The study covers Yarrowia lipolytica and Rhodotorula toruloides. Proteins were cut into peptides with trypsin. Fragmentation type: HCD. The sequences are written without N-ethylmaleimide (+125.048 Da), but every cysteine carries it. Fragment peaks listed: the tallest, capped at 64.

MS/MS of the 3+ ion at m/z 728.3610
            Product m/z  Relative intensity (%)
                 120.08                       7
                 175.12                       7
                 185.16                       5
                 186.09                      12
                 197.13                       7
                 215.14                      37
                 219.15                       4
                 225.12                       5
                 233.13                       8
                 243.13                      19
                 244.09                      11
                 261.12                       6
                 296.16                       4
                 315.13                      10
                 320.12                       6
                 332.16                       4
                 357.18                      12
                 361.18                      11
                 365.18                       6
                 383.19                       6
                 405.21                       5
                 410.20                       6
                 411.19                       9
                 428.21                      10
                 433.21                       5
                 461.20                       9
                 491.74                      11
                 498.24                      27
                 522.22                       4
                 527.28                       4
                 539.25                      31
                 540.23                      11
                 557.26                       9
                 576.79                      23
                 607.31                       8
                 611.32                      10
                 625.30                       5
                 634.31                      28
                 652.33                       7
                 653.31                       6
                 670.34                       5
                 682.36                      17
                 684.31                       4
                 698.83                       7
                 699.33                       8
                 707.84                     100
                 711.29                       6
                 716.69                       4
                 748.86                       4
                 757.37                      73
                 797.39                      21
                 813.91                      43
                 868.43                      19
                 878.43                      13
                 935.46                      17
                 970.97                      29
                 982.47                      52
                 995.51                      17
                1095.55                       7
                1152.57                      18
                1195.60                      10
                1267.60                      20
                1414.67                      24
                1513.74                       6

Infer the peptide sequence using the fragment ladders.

The precursor at m/z 728.3610, charge 3+, has a neutral mass of 2182.061 Da.

y series read C-terminus first; origin at water plus a proton (19.018):
y1 175.12: +156.10 = R
y? 361.18: +186.06 = a gap consistent with W, or A + D, or E + G
y? 498.24: +137.06 = H
y? 611.32: +113.08 = L/I
y? 682.36: +71.04 = A
y? 797.39: +115.03 = D
y? 868.43: +71.04 = A
y? 982.47: +114.04 = N
y? 1095.55: +113.08 = L/I
y? 1152.57: +57.02 = G
y? 1267.60: +115.03 = D
y? 1414.67: +147.07 = F
y? 1513.74: +99.07 = V
Last y ion to whole peptide (MH+): 669.33 = an unresolved gap

b series, N-terminal end first, starting from the mass of a proton (1.007):
b2 243.13: +242.12 = a gap consistent with E + L/I, or K + N
b4 428.21: +185.08 = a gap consistent with A + N, or G + Q
b5 557.26: +129.05 = E
b6 670.34: +113.08 = L/I

What the steps support is {242.12}{185.08}ELVFDGLNADALH{186.06}R; they leave the rest open. L = Leu or Ile.

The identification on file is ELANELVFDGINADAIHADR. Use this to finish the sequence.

Gap 242.12 -> EL (242.127)
Gap 185.08 -> AN (185.080)
Gap 186.06 -> AD (186.064)
Peptide mass: 2182.065 Da (calculated).

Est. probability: 99%
Matched peaks: 175.12 -> y1, 361.18 -> y3, 498.24 -> y4, 611.32 -> y5, 682.36 -> y6, 797.39 -> y7, 868.43 -> y8, 982.47 -> y9, 491.74 -> y9(2+), 1095.55 -> y10, 1152.57 -> y11, 576.79 -> y11(2+), 1267.60 -> y12, 634.31 -> y12(2+), 1414.67 -> y13, 707.84 -> y13(2+), 1513.74 -> y14, 757.37 -> y14(2+), 813.91 -> y15(2+), 878.43 -> y16(2+), 935.46 -> y17(2+), 970.97 -> y18(2+), 243.13 -> b2, 428.21 -> b4, 557.26 -> b5, 670.34 -> b6, 625.30 -> y12-H2O(2+), 698.83 -> y13-H2O(2+), 699.33 -> y13-NH3(2+), 748.86 -> y14-NH3(2+), 225.12 -> b2-H2O, 296.16 -> b3-H2O, 410.20 -> b4-H2O, 411.19 -> b4-NH3, 539.25 -> b5-H2O, 540.23 -> b5-NH3, 652.33 -> b6-H2O, 653.31 -> b6-NH3, 215.14 -> a2, 186.09 -> int AN, 244.09 -> int NE, 315.13 -> int ANE, 320.12 -> int FDG, 357.18 -> int NEL, 433.21 -> int FDGI, 120.08 -> immonium F